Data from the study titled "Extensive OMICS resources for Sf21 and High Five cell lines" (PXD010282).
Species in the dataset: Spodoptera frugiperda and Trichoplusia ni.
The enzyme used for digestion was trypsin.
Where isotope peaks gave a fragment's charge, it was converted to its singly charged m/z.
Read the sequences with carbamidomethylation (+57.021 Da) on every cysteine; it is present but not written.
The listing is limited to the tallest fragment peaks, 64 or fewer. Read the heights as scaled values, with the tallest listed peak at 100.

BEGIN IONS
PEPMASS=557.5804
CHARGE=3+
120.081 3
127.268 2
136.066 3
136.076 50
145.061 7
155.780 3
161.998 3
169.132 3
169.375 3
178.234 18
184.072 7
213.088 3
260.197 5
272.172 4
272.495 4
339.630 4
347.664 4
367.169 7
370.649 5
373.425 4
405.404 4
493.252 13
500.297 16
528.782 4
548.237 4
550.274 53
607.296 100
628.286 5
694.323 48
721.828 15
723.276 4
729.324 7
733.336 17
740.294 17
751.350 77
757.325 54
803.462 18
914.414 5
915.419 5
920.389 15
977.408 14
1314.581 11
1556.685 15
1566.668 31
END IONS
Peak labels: {"y4": 493.252, "y5": 550.274, "y6": 607.296, "y7": 694.323, "y7^2+": 347.664, "y8": 751.350, "y9": 914.414, "y12": 1314.581, "y13^2+": 721.828, "y14": 1556.685, "b5": 628.286, "b6": 757.325, "b7": 920.389, "b8": 977.408, "y8-H2O": 733.336, "y8-H2O^2+": 367.169, "b6-NH3": 740.294, "b6-NH3^2+": 370.649, "a6": 729.324, "int. GS": 145.061, "immonium F": 120.081, "immonium Y": 136.076, "y9 iso1": 915.419}
ID: NNQRDEYGSGGGNFR (0.99)
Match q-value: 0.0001